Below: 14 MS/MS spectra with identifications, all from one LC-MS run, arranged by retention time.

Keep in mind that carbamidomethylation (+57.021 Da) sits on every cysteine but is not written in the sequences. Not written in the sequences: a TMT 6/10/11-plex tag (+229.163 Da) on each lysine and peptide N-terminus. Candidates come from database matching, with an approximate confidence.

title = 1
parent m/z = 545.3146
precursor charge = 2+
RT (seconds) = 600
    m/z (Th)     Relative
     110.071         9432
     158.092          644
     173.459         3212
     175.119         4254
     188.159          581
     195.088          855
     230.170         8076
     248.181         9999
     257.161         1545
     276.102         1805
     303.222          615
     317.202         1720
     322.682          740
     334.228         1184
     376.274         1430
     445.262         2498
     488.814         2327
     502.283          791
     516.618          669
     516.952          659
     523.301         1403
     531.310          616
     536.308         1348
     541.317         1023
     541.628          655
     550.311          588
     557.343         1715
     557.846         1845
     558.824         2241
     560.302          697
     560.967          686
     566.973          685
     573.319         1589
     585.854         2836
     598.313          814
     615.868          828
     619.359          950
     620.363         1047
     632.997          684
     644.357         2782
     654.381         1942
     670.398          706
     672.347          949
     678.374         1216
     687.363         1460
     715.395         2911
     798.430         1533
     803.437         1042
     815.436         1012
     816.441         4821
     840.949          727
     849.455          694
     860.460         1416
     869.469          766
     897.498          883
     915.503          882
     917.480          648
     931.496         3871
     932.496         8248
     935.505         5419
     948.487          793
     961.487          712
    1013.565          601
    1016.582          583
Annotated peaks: 158.092 [y1-NH3], 175.119 [y1], 230.170 [cleaved tag], 257.161 [y2-NH3], 502.283 [b4], 536.308 [precursor-H2O++], 573.319 [b5], 644.357 [b6], 715.395 [b7], 798.430 [b8-H2O], 803.437 [y9], 816.441 [b8], 897.498 [b9-H2O], 915.503 [b9]
Best match: GSGAAAATVR
Confidence: 99%
Alternatives: n/a
Chemical formula: C42[13C]4H81N14[15N]O15
Bonds covered: 7 of 9
Protein: Conserved oligomeric Golgi complex subunit 5 (COG5, Q9UP83)
Position in protein: 48-57
Measured neutral mass: 1088.615 Da

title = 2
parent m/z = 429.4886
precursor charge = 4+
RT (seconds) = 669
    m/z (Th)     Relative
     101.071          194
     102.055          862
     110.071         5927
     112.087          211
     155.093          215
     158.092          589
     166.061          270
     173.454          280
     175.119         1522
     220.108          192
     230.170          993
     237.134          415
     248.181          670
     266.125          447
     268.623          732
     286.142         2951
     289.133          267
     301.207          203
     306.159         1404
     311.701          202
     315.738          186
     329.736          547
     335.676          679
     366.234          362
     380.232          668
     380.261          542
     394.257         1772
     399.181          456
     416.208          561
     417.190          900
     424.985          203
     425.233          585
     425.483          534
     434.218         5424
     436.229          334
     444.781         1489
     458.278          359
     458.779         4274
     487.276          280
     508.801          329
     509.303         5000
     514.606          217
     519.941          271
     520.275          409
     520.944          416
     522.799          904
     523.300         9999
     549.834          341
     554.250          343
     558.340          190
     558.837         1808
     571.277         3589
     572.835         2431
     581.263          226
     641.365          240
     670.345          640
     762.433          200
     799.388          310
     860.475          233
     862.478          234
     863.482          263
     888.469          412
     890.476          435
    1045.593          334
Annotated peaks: 101.071 [Imm-Q], 102.055 [Imm-E], 110.071 [Imm-H], 112.087 [Imm-R-NH3], 158.092 [y1-NH3], 175.119 [y1], 230.170 [cleaved tag], 237.134 [internal-VH], 266.125 [internal-HQ], 286.142 [y4++], 289.133 [y2-NH3], 301.207 [b1], 306.159 [y2], 329.736 [b2++], 335.676 [y5++], 394.257 [b3++], 416.208 [y3-H2O], 417.190 [y3-NH3], 424.985 [precursor-H2O++++], 425.233 [precursor-NH3++++], 425.483 [precursor-NH3++++ isotope], 434.218 [y3], 458.779 [b4++], 523.300 [b5++], 554.250 [y4-NH3], 571.277 [y4], 572.835 [b6++], 641.365 [b7++], 670.345 [y5], 799.388 [y6], 1045.593 [b5]
Best match: AKEEEVHQMR
Confidence: 99%
Alternatives: n/a
Chemical formula: C67[13C]8H125N19[15N]2O22S
Bonds covered: 9 of 9
Protein: Cilia- and flagella-associated protein 58 (CFAP58, Q5T655)
Position in protein: 311-320
Measured neutral mass: 1713.925 Da

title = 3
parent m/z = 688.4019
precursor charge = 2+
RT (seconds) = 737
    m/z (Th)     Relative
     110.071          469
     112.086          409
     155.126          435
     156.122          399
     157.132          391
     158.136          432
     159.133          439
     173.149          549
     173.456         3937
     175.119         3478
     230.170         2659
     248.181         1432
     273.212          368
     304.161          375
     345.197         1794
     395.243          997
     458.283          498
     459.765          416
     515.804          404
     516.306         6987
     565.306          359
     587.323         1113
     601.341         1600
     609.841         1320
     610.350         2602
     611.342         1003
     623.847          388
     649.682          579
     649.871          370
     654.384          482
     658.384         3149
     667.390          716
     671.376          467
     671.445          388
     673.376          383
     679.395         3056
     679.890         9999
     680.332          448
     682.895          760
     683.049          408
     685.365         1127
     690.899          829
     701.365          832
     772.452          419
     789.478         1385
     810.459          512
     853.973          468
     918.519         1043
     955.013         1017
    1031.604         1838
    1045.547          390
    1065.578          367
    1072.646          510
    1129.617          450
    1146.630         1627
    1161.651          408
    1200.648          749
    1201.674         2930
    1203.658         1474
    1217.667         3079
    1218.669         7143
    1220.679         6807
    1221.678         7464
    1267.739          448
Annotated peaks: 112.086 [Imm-R-NH3], 175.119 [y1], 230.170 [cleaved tag], 304.161 [y2], 345.197 [b1], 395.243 [y4++], 458.283 [b2], 459.765 [y5++], 516.306 [y6++], 587.323 [b3], 601.341 [b6++], 679.395 [precursor-H2O++], 679.890 [precursor-NH3++], 772.452 [y4-NH3], 789.478 [y4], 918.519 [y5], 1031.604 [y6], 1072.646 [b5], 1201.674 [b6]
Best match: DLEKQER
Confidence: 90%
Alternatives: n/a
Chemical formula: C53[13C]8H104N14[15N]2O19
Bonds covered: 5 of 6
Measured neutral mass: 1374.789 Da

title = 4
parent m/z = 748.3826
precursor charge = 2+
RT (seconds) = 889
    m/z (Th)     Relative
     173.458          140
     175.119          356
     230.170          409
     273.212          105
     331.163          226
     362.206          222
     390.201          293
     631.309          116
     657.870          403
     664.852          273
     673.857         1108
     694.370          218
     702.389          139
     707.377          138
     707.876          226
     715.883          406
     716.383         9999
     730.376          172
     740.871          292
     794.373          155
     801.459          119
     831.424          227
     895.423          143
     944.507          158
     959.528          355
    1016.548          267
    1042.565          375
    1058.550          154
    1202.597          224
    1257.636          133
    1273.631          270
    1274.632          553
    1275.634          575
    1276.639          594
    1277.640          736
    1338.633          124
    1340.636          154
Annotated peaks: 175.119 [y1], 230.170 [cleaved tag], 362.206 [a1], 390.201 [b1], 631.309 [b4-CH4SO], 702.389 [y6], 716.383 [precursor-CH4SO++], 730.376 [b5-CH4SO], 794.373 [b5], 801.459 [y7], 831.424 [b6-CH4SO], 895.423 [b6], 944.507 [b7-CH4SO], 959.528 [y9], 1042.565 [y10-CH4SO], 1058.550 [b8-CH4SO]
Best match: CM[Oxidation]GTVTLNQAR
Confidence: 90%
Alternatives: n/a
Chemical formula: C57[13C]4H107N18[15N]O20S2
Bonds covered: 6 of 10
Protein: Cathelicidin antimicrobial peptide (CAMP, P49913)
Position in protein: 108-118
Measured neutral mass: 1494.751 Da

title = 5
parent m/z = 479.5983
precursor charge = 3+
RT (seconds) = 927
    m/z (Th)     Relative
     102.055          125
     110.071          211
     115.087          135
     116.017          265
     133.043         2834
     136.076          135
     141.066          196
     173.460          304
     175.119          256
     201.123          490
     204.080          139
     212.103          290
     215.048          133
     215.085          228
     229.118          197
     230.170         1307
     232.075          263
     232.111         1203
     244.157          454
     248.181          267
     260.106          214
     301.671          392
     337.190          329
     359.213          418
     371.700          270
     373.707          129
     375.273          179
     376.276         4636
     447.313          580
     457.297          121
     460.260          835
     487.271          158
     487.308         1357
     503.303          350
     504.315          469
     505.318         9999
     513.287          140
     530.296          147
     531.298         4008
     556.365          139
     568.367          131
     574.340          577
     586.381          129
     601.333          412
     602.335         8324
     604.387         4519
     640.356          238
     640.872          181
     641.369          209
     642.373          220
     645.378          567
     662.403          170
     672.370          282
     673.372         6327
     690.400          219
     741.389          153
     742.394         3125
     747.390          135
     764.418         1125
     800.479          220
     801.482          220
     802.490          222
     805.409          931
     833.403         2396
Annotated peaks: 102.055 [Imm-E], 133.043 [Imm-C(cam)], 201.123 [internal-VE-CO], 204.080 [internal-AC-CO], 229.118 [internal-VE], 230.170 [cleaved tag], 232.075 [internal-AC], 232.111 [internal-CV-CO], 244.157 [y2-H2O++], 260.106 [internal-CV], 359.213 [b1], 373.707 [y4-H2O++], 376.276 [y1], 460.260 [b2], 487.308 [y2-H2O], 503.303 [a3], 505.318 [y2], 513.287 [b3-H2O], 531.298 [b3], 574.340 [a4], 586.381 [y3-H2O], 602.335 [b4], 604.387 [y3], 645.378 [a5], 673.372 [b5], 747.390 [y4-NH3], 764.418 [y4], 805.409 [a6], 833.403 [b6]
Best match: ETAAACVEK
Confidence: 99%
Alternatives: n/a
Chemical formula: C55[13C]8H107N13[15N]2O20S
Bonds covered: 8 of 8
Protein: Translin (TSN, Q15631)
Position in protein: 220-228
Measured neutral mass: 1435.773 Da

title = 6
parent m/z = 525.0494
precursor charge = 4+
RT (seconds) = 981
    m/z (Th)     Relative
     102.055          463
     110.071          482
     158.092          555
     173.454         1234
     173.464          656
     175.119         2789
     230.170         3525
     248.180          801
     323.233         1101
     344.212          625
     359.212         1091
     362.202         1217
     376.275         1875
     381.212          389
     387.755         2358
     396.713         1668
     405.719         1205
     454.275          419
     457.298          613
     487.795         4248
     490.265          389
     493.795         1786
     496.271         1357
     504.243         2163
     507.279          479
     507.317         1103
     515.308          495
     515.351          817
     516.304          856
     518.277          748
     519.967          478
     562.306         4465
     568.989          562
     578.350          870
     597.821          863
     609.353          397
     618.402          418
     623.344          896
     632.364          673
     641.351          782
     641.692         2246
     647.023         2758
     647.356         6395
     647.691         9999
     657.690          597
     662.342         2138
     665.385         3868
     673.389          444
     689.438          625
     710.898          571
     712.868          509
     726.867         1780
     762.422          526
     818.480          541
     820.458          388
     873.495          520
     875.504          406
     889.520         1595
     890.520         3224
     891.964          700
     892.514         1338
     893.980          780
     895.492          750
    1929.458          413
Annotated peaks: 102.055 [Imm-E], 158.092 [y1-NH3], 175.119 [y1], 230.170 [cleaved tag], 323.233 [y3++], 387.755 [y4++], 487.795 [y6++], 515.351 [y2-NH3], 562.306 [b5++], 568.989 [y10+++], 597.821 [b6++], 641.692 [b10+++], 662.342 [b7++], 726.867 [b8++]
Best match: YEEKDAEEIKR
Confidence: 98%
Alternatives: n/a
Chemical formula: C84[13C]12H156N19[15N]3O29
Bonds covered: 6 of 10
Protein: Cilia- and flagella- associated protein 210 (CFAP210, Q0VFZ6)
Position in protein: 235-245
Measured neutral mass: 2096.168 Da

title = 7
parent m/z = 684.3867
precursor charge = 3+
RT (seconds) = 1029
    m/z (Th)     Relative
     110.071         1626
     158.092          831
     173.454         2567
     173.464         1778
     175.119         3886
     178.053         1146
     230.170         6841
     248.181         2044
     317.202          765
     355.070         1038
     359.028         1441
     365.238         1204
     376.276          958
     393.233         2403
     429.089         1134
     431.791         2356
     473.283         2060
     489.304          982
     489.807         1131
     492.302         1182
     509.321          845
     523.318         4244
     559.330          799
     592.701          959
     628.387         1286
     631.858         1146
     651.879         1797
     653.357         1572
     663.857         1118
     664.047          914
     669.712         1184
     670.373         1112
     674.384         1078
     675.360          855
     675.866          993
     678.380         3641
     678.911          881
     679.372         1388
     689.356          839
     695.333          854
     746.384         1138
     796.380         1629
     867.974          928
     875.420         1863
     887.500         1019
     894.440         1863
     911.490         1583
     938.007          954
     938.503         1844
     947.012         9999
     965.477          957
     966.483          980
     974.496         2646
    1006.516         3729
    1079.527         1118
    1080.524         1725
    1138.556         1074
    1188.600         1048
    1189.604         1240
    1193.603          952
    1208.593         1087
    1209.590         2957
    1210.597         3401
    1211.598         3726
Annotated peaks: 158.092 [y1-NH3], 175.119 [y1], 230.170 [cleaved tag], 317.202 [b1], 523.318 [b5++], 559.330 [b3], 628.387 [b7++], 678.380 [precursor-H2O+++], 678.911 [b8++], 695.333 [y7], 796.380 [y8], 867.974 [y14++], 1006.516 [y10]
Best match: SLEKEPLTTSGTSSR
Confidence: 90%
Alternatives: n/a
Chemical formula: C81[13C]8H153N21[15N]2O31
Bonds covered: 6 of 14
Protein: Cytosolic phospholipase A2 delta (PLA2G4D, Q86XP0)
Position in protein: 559-573
Measured neutral mass: 2050.138 Da

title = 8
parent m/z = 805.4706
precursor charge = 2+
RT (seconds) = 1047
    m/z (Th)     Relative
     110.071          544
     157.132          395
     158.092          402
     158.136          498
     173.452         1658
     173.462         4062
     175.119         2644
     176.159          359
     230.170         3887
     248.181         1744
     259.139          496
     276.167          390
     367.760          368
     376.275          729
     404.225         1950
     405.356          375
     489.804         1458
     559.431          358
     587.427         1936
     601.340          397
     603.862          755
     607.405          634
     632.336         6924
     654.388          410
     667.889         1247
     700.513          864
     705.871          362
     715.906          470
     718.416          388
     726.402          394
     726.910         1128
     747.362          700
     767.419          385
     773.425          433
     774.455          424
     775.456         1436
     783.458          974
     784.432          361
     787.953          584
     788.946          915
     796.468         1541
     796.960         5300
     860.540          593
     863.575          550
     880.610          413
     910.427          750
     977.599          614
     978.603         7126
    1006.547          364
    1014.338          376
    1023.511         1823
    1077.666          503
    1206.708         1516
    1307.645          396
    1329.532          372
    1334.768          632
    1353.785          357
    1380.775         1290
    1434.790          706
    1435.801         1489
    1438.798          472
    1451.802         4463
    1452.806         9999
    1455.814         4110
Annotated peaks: 158.092 [y1-NH3], 175.119 [y1], 230.170 [cleaved tag], 259.139 [y2-NH3], 276.167 [y2], 404.225 [y3], 489.804 [b4++], 559.431 [a1], 587.427 [b1], 603.862 [b6++], 632.336 [y5], 667.889 [b7++], 700.513 [b2], 718.416 [b8++], 747.362 [y6], 796.468 [precursor-H2O++], 796.960 [precursor-NH3++], 863.575 [b3], 910.427 [y7], 978.603 [b4], 1023.511 [y8], 1077.666 [b5], 1206.708 [b6], 1334.768 [b7]
Best match: KIYDVEQTR
Confidence: 99%
Alternatives: n/a
Chemical formula: C66[13C]8H122N16[15N]2O21
Bonds covered: 8 of 8
Protein: Ras GTPase-activating-like protein IQGAP2 (IQGAP2, Q13576)
Position in protein: 91-99
Measured neutral mass: 1608.927 Da

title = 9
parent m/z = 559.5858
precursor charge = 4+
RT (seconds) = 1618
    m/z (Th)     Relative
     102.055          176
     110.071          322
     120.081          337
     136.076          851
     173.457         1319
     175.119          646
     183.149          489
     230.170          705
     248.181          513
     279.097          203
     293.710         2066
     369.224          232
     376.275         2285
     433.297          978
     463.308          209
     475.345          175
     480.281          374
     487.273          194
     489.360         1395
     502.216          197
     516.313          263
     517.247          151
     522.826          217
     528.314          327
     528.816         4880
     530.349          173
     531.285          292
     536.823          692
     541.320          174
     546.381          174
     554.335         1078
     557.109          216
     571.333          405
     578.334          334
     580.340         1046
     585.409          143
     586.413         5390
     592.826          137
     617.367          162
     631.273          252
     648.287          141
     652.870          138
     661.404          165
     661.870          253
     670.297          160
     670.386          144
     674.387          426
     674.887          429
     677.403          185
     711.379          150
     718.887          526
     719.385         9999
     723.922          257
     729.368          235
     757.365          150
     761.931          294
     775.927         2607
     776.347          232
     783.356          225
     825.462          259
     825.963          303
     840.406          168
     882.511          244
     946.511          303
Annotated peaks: 102.055 [Imm-E], 136.076 [Imm-Y], 230.170 [cleaved tag], 279.097 [internal-YD], 293.710 [y3++], 376.275 [y1], 480.281 [b4++], 489.360 [y2], 528.314 [b5-NH3++], 536.823 [b5++], 571.333 [b6-H2O++], 580.340 [b6++], 586.413 [y3], 652.870 [b7-H2O++], 661.870 [b7++], 719.385 [b8++], 775.927 [b9++], 825.462 [b10++], 825.963 [b10++ isotope]
Best match: EKENLSYDLVPLK
Confidence: 99%
Alternatives: n/a
Chemical formula: C94[13C]12H174N19[15N]3O29
Bonds covered: 9 of 12
Protein: Heat shock protein 105 kDa (HSPH1, Q92598)
Position in protein: 83-95
Measured neutral mass: 2234.314 Da

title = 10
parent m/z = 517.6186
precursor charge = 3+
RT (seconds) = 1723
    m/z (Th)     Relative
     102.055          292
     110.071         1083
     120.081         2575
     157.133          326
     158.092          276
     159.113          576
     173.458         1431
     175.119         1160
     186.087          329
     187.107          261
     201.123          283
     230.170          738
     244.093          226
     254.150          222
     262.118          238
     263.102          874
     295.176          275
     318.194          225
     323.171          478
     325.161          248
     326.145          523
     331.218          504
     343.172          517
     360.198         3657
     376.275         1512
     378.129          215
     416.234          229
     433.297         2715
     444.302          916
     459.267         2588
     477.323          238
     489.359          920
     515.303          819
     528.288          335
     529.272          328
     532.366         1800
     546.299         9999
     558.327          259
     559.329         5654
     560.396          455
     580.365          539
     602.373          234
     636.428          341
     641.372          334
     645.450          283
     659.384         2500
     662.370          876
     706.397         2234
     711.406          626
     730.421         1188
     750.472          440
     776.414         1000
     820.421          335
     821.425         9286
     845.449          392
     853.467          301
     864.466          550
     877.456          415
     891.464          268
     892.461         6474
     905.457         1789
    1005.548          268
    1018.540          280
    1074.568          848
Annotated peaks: 120.081 [Imm-F], 158.092 [y1-NH3], 159.113 [internal-SV-CO], 175.119 [y1], 186.087 [internal-GQ], 187.107 [internal-SV], 201.123 [internal-LS], 230.170 [cleaved tag], 263.102 [internal-DF], 331.218 [b1], 343.172 [y3-NH3], 360.198 [y3], 378.129 [internal-DFD], 444.302 [b2], 459.267 [y4], 528.288 [y5-H2O], 529.272 [y5-NH3], 546.299 [y5], 559.329 [b3], 641.372 [y6-H2O], 659.384 [y6], 706.397 [b4], 730.421 [y7], 821.425 [b5], 845.449 [y8], 864.466 [a6], 892.461 [b6], 1005.548 [b7], 1074.568 [b8-H2O]
Best match: TLDFDALSVGQR
Confidence: 99%
Alternatives: n/a
Chemical formula: C65[13C]4H112N17[15N]O22
Bonds covered: 10 of 11
Protein: Isoform LCRMP-4 of Dihydropyrimidinase-related protein 3 (DPYSL3, Q14195-2)
Position in protein: 49-60
Measured neutral mass: 1549.834 Da

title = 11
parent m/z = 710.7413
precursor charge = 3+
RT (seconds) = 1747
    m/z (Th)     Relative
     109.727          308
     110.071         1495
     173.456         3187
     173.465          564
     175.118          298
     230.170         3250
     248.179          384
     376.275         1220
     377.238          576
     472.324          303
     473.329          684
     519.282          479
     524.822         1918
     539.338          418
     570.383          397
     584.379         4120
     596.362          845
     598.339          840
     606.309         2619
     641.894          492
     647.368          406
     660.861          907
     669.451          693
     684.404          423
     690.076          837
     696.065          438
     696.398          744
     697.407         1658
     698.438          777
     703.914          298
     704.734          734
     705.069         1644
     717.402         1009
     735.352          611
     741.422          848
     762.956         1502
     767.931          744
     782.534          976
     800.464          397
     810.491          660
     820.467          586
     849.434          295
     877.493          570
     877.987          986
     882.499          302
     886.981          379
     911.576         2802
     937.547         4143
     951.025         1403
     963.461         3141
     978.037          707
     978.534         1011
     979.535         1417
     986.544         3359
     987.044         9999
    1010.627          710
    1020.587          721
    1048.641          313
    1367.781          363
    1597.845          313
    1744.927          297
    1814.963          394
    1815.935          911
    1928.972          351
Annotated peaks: 230.170 [cleaved tag], 376.275 [y1], 377.238 [b1], 539.338 [y2], 584.379 [y6++], 596.362 [y3], 606.309 [b3], 641.894 [y7++], 660.861 [b7++], 697.407 [y4], 698.438 [y8++], 704.734 [precursor-H2O+++], 705.069 [precursor-NH3+++], 717.402 [b8++], 735.352 [b4], 762.956 [y9++], 767.931 [b9++], 810.491 [y5], 820.467 [y10++], 877.493 [y11++], 963.461 [b6]
Best match: FNDEIDKLTGYK
Confidence: 99%
Alternatives: n/a
Chemical formula: C89[13C]12H159N18[15N]3O28
Bonds covered: 11 of 11
Protein: Dual 3',5'-cyclic-AMP and -GMP phosphodiesterase 11A (PDE11A, Q9HCR9)
Position in protein: 308-319
Measured neutral mass: 2129.202 Da

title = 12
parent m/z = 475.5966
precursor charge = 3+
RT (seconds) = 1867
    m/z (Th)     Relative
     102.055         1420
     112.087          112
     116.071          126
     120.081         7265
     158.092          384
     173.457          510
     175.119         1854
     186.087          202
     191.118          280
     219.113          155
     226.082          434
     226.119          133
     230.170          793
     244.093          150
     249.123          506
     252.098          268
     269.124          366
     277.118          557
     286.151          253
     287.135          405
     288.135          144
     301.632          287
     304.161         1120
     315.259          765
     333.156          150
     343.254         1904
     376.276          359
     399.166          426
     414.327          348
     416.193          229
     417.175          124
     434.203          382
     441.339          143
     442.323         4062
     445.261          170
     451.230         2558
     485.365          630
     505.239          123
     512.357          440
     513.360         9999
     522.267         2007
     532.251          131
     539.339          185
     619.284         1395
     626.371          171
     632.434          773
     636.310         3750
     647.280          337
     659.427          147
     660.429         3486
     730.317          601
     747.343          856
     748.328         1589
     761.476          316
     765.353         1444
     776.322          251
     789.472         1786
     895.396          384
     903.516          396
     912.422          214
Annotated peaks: 102.055 [Imm-E], 112.087 [Imm-R-NH3], 120.081 [Imm-F], 158.092 [y1-NH3], 175.119 [y1], 186.087 [internal-NA], 191.118 [internal-AF-CO], 219.113 [internal-AF], 226.082 [internal-EN-H2O], 226.119 [y3++], 230.170 [cleaved tag], 244.093 [internal-EN], 249.123 [internal-FE-CO], 277.118 [internal-FE], 286.151 [y2-H2O], 287.135 [y2-NH3], 304.161 [y2], 315.259 [a1], 333.156 [internal-NAF], 343.254 [b1], 414.327 [a2], 434.203 [y3-NH3], 442.323 [b2], 451.230 [y3], 485.365 [a3], 505.239 [y4-NH3], 513.360 [b3], 522.267 [y4], 619.284 [y5-NH3], 632.434 [a4], 636.310 [y5], 660.429 [b4], 747.343 [y6-H2O], 748.328 [y6-NH3], 761.476 [a5], 765.353 [y6], 789.472 [b5], 895.396 [y7-NH3], 903.516 [b6], 912.422 [y7]
Best match: IVAFENAFER
Confidence: 99%
Alternatives: n/a
Chemical formula: C63[13C]4H102N15[15N]O18
Bonds covered: 9 of 9
Protein: General vesicular transport factor p115 (USO1, O60763)
Position in protein: 203-212
Measured neutral mass: 1423.768 Da

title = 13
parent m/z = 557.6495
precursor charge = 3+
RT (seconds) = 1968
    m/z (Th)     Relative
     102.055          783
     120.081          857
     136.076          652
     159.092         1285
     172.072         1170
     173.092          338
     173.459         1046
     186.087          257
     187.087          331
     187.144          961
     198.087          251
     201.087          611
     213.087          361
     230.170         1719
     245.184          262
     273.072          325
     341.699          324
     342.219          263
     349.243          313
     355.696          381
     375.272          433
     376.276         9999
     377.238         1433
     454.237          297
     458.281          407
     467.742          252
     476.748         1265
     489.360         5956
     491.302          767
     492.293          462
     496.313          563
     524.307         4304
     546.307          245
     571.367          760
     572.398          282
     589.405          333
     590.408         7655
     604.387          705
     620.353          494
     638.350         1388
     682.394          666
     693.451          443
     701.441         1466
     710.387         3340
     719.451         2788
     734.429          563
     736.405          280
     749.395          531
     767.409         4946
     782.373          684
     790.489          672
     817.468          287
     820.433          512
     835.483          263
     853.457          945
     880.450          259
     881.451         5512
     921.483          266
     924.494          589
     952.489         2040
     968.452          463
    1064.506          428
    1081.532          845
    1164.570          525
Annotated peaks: 102.055 [Imm-E], 120.081 [Imm-F], 159.092 [Imm-W], 172.072 [internal-GN], 173.092 [internal-AE-CO], 186.087 [internal-NA], 201.087 [internal-AE], 230.170 [cleaved tag], 245.184 [y2++], 349.243 [a1], 376.276 [y1], 377.238 [b1], 489.360 [y2], 496.313 [a2], 524.307 [b2], 572.398 [y3-H2O], 590.408 [y3], 682.394 [a3], 701.441 [y4-H2O], 710.387 [b3], 719.451 [y4], 749.395 [b4-H2O], 767.409 [b4], 790.489 [y5], 853.457 [a5], 881.451 [b5], 924.494 [a6], 952.489 [b6], 1064.506 [b7-NH3], 1081.532 [b7], 1164.570 [b8-H2O]
Best match: FFWGNAETLK
Confidence: 99%
Alternatives: n/a
Chemical formula: C75[13C]8H121N15[15N]2O19
Bonds covered: 9 of 9
Protein: Nardilysin (NRDC, O43847)
Position in protein: 343-352
Measured neutral mass: 1669.927 Da

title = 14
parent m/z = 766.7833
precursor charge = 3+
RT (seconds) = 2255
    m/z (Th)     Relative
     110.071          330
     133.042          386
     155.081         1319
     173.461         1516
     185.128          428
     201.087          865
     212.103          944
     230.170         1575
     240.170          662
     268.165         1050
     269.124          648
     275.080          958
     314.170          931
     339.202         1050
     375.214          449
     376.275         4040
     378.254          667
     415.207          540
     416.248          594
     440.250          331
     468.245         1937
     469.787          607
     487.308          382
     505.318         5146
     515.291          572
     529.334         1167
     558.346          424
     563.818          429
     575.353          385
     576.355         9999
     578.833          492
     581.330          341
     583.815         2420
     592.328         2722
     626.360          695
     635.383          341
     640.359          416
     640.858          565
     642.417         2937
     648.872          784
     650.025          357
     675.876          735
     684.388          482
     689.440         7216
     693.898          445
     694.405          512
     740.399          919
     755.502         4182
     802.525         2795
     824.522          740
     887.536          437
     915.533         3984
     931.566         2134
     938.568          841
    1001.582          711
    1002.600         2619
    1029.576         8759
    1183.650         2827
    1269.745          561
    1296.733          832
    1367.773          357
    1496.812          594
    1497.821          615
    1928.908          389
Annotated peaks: 133.042 [Imm-C(cam)], 155.081 [internal-PG], 185.128 [internal-LA], 201.087 [internal-AE], 212.103 [internal-NP], 230.170 [cleaved tag], 268.165 [internal-PGL], 269.124 [internal-NPG], 275.080 [internal-CN], 314.170 [internal-LAE], 339.202 [internal-PGLA], 376.275 [y1], 416.248 [b1], 468.245 [internal-PGLAE], 487.308 [y2-H2O], 505.318 [y2], 529.334 [b2], 558.346 [y8++], 576.355 [y3], 581.330 [internal-PGLAEL], 635.383 [y10++], 642.417 [b3], 689.440 [y4], 755.502 [b4], 802.525 [y5], 887.536 [a5], 915.533 [b5], 931.566 [y6], 1001.582 [a6], 1002.600 [y7], 1029.576 [b6], 1183.650 [b8], 1296.733 [b9], 1367.773 [b10], 1496.812 [b11], 1497.821 [b11 isotope]
Best match: WLLLCNPGLAELIAEK
Confidence: 99%
Alternatives: n/a
Chemical formula: C101[13C]8H178N22[15N]2O27S
Bonds covered: 14 of 15
Protein: Glycogen phosphorylase, liver form (PYGL, P06737)
Position in protein: 492-507
Measured neutral mass: 2297.328 Da

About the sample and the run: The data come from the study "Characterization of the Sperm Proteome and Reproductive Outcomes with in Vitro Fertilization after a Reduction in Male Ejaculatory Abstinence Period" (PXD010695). Species: Homo sapiens. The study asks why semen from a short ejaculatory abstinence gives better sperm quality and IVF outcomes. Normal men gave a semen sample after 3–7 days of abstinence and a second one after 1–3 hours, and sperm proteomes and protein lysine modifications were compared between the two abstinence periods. The sample: material: sperm from semen; clinical group: normal. The digesting enzyme was trypsin. MS instrument: Orbitrap Fusion | fragmentation: HCD.